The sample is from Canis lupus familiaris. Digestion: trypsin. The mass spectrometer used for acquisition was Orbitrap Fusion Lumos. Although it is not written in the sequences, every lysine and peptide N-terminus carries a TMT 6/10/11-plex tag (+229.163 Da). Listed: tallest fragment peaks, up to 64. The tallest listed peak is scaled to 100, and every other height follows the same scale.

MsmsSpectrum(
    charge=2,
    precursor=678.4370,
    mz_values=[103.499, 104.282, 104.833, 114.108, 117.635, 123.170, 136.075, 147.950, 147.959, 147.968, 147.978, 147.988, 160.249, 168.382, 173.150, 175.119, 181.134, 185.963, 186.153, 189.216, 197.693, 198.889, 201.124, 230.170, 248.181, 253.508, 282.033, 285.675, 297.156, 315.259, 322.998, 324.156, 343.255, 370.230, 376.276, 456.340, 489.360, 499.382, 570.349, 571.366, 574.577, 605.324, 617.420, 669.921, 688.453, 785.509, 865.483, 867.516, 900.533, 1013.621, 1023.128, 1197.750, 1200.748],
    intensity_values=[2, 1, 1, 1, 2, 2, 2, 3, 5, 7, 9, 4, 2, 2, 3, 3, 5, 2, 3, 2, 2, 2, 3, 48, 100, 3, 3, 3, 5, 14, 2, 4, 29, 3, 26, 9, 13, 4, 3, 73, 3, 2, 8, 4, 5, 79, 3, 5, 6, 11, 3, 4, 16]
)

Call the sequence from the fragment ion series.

The 2+ precursor ion, m/z 678.4370, has neutral mass 1354.859 Da.

Beginning at water plus a proton (19.018), read the y ions from the C-terminus:
y1 376.276: +357.258 = K(+229.16)
y2 489.360: +113.084 = L/I
y3 617.420: +128.060 = Q
y4 688.453: +71.033 = A
y5 785.509: +97.056 = P
y6 900.533: +115.024 = D
y7 1013.621: +113.088 = L/I
From the last y ion to the whole peptide (MH+): 342.25 = L/I with the terminal +229.16

b series from the N-terminal end, starting value H+ (1.007):
b1 343.255: +342.248 = L/I with the terminal +229.16
b2 456.340: +113.085 = L/I
b3 571.366: +115.026 = D
b 867.516: +296.150 = an unread stretch
Subtracting water and the last b ion from MH+: 470.34 = a gap that could be K(+229.16) + L/I

The matching peptide is LLDPAQLK; 1354.859 Da is its calculated mass. Caveat: nothing in these steps tells L from I.

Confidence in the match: 99%
Fragment matches:
tag ion	230.170
internal-PAQ	297.156
a1	315.259
b1	343.255
y1	376.276
b2	456.340
y2	489.360
b3	571.366
y3	617.420
precursor-NH3^2	669.921
y4	688.453
y5	785.509
b6	867.516
y6	900.533
y7	1013.621